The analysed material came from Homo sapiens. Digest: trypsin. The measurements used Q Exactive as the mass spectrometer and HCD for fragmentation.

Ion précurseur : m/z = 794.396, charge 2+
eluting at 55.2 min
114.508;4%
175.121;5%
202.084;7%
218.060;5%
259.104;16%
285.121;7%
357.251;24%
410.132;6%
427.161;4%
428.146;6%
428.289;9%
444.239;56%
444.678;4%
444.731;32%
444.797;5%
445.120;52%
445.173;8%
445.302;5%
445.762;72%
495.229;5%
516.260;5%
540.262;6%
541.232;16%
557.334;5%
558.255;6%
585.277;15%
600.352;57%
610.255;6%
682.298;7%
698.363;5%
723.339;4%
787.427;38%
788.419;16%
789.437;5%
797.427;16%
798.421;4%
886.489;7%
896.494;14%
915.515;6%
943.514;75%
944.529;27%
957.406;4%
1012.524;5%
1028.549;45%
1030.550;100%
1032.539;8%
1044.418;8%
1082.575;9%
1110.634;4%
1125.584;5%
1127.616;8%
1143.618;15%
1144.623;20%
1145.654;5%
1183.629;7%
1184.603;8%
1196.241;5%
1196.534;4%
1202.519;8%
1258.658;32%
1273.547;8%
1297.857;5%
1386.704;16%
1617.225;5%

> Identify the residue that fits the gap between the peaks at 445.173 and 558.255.
A gap of 113.082 fits leucine or isoleucine (L/I), residue mass 113.084.

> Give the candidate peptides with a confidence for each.
SNGADLSGVTEEAPLK
Estimated confidence: 0.99
Alternatives: none

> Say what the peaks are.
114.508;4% n/a
175.121;5% n/a
202.084;7% b2
218.060;5% n/a
259.104;16% b3
285.121;7% n/a
357.251;24% y3
410.132;6% n/a
427.161;4% b5-H2O
428.146;6% b5-NH3
428.289;9% y4
444.239;56% n/a
444.678;4% n/a
444.731;32% n/a
444.797;5% n/a
445.120;52% n/a
445.173;8% b5
445.302;5% n/a
445.762;72% n/a
495.229;5% n/a
516.260;5% n/a
540.262;6% n/a
541.232;16% b6-NH3
557.334;5% y5
558.255;6% b6
585.277;15% n/a
600.352;57% n/a
610.255;6% n/a
682.298;7% n/a
698.363;5% n/a
723.339;4% n/a
787.427;38% y7
788.419;16% n/a
789.437;5% n/a
797.427;16% n/a
798.421;4% n/a
886.489;7% y8
896.494;14% n/a
915.515;6% n/a
943.514;75% y9
944.529;27% n/a
957.406;4% n/a
1012.524;5% y10-H2O
1028.549;45% n/a
1030.550;100% y10
1032.539;8% n/a
1044.418;8% n/a
1082.575;9% n/a
1110.634;4% n/a
1125.584;5% n/a
1127.616;8% n/a
1143.618;15% y11
1144.623;20% y11 isotope
1145.654;5% n/a
1183.629;7% n/a
1184.603;8% n/a
1196.241;5% n/a
1196.534;4% n/a
1202.519;8% n/a
1258.658;32% y12
1273.547;8% n/a
1297.857;5% n/a
1386.704;16% y14
1617.225;5% n/a

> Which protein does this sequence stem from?
Alpha-1-antitrypsin (SERPINA1, P01009), residues 337 to 352.